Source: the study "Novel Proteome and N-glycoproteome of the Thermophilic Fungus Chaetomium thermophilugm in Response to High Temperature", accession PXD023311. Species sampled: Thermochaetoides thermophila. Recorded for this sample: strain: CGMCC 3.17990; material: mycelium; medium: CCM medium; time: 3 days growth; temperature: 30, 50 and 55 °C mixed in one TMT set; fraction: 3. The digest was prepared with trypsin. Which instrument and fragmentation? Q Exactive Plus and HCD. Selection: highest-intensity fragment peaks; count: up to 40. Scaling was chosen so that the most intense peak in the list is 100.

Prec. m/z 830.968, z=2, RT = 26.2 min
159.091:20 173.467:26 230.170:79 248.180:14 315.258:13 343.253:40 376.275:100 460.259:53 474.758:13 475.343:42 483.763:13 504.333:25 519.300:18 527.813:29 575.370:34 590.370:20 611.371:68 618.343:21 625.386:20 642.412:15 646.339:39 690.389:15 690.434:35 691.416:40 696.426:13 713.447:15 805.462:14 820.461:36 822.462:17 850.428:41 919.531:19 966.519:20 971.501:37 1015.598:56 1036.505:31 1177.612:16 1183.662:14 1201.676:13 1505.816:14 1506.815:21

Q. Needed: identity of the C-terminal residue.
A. Lysine (K)

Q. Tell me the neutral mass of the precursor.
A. Neutral mass: 1659.921 Da; formula: (m/z − 1.00728) × 2.

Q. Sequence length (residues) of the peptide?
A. Peptide length = 11 residues.

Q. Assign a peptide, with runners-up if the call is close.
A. [TMT6plex]-TEWPLDGGSIK[TMT6plex] - 99%

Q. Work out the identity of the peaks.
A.
376.28: y(1)
230.17: whole tag
1015.60: y(8)
460.26: b(2)
646.34: b(3)
971.50: b(6)
690.43: y(5)
618.34: a(3)
159.09: immonium W
822.46: precursor-17^2
805.46: y(6)
1183.66: y(9)-18
1201.68: y(9)

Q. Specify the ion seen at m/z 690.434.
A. Ion: y(5). m/z: 690.434. Corresponds to the last 5 residues (GGSIK), charge 1+.

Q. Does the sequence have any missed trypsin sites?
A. Zero.

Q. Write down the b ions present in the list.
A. b2, b3 and b6.

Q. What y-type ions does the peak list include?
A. y1, y5, y6, y8 and y9.